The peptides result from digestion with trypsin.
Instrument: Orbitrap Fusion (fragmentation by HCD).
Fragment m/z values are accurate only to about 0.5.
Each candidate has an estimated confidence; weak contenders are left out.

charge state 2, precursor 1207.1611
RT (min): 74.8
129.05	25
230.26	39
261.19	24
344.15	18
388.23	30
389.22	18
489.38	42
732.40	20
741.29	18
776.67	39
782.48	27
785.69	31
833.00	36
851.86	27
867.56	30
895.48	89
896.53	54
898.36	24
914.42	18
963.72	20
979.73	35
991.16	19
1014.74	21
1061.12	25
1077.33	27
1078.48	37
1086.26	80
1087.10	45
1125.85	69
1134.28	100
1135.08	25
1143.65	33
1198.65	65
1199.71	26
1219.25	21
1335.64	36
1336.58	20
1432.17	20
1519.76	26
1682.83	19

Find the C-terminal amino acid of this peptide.
K, lysine.

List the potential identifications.
IEGRPGATLPPMDFSILETKLK (0.99)

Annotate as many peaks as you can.
129.05	y1-H2O
388.23	y3
489.38	y4
782.48	b8
785.69	b15^2+
867.56	a9
895.48	b9
896.53	b9 13C
898.36	b17^2+
914.42	y8-NH3
979.73	y18^2+
1077.33	y20-H2O^2+ or b20^2+
1078.48	y9
1086.26	y20^2+
1134.28	b21^2+
1335.64	b13
1336.58	b13 13C
1682.83	b16

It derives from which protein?
Pyruvate carboxylase (LOC108715122, A0A1L8GCZ4), residues 974 to 995.